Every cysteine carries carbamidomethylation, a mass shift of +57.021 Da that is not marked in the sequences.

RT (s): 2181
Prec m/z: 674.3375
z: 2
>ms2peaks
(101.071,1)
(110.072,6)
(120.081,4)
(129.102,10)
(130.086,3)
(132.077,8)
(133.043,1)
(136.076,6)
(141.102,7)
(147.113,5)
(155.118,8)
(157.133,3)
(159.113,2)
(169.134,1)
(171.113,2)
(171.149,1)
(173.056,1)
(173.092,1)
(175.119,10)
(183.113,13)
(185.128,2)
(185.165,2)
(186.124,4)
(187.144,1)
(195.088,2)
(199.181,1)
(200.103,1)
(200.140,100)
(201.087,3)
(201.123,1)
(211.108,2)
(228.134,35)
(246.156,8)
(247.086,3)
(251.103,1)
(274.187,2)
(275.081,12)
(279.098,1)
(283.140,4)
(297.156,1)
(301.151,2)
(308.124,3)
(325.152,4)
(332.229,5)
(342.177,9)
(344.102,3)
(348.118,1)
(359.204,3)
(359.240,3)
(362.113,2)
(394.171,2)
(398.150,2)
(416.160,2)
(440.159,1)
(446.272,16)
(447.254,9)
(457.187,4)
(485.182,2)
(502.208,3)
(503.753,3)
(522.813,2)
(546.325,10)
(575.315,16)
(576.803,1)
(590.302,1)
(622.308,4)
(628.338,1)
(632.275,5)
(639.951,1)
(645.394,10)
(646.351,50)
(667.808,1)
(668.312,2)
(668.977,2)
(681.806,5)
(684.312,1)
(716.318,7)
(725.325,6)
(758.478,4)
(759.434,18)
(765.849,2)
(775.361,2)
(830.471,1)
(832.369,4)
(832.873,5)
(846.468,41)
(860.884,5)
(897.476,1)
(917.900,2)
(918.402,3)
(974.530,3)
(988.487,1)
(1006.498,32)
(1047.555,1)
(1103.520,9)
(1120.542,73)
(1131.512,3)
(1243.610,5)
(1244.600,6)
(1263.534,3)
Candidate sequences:
1) NINCSIAESIAR (0.99)
Molecular formula: C54H94N18O20S | Source protein: hydroxymethylglutaryl-CoA lyase (H16_A0186, Q0KF83) | Residues: 112-123 | Order not shown by the fragments: N1-I2
Fragment assignments: [(200.140, "a2"), (1120.542, "y10"), (646.351, "y6"), (846.468, "y8"), (228.134, "b2"), (1006.498, "y9"), (759.434, "y7"), (446.272, "y4"), (575.315, "y5"), (183.113, "internal-SI-H2O"), (275.081, "internal-NC"), (175.119, "y1"), (342.177, "b3"), (1103.520, "y10-NH3"), (246.156, "y2"), (325.152, "b3-NH3"), (157.133, "internal-IA-CO"), (502.208, "b4"), (247.086, "internal-NC-CO"), (344.102, "internal-NCS-H2O"), (359.240, "y3"), (503.753, "y9(2+)"), (201.087, "internal-AE"), (185.128, "internal-IA"), (362.113, "internal-NCS"), (211.108, "b2-NH3"), (485.182, "b4-NH3"), (201.123, "internal-SI"), (684.312, "b6-H2O"), (173.092, "internal-AE-CO"), (133.043, "immonium C(cam)"), (628.338, "y6-H2O"), (988.487, "y9-H2O")]

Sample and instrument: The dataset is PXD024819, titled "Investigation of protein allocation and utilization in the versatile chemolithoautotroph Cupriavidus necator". The sample under study is from Cupriavidus necator H16. Recorded for this sample: strain: H16 (DSM 428); genome: GCA_000009285.2; material: whole cells; setting: chemostat steady state; medium: minimal medium, ammonium limitation (fructose carbon source); dilution rate: 0.20 per hour. The protease used was trypsin. Spectra were recorded on Q Exactive HF using HCD fragmentation.